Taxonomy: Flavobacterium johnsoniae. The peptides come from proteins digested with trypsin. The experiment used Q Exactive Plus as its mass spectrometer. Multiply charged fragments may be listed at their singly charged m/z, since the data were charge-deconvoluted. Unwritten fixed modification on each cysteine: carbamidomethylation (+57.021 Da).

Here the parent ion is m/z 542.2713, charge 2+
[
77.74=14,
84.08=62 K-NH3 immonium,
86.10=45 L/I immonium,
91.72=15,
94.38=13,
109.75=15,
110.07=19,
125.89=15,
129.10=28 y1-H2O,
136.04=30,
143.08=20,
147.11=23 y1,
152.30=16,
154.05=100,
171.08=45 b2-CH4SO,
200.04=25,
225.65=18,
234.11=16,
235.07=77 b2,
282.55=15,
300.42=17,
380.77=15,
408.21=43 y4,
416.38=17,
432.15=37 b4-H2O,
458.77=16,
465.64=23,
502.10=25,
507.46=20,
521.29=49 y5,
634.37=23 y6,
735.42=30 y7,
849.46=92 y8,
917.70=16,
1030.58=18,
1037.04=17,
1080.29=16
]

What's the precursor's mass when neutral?
Mass (neutral) 1082.528 Da, computed as (m/z − 1.00728) × 2.

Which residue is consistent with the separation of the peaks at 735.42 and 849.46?
The residue mass of asparagine (N) is 114.04, which matches the gap of 114.04.

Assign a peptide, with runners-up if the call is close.
SM[+15.9949]NTILSSSK - 0.99

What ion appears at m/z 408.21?
The identity of the m/z 408.21 peak is y4: the last 4 residues (SSSK), charge 1+.

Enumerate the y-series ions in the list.
y1, y4, y5, y6, y7 and y8.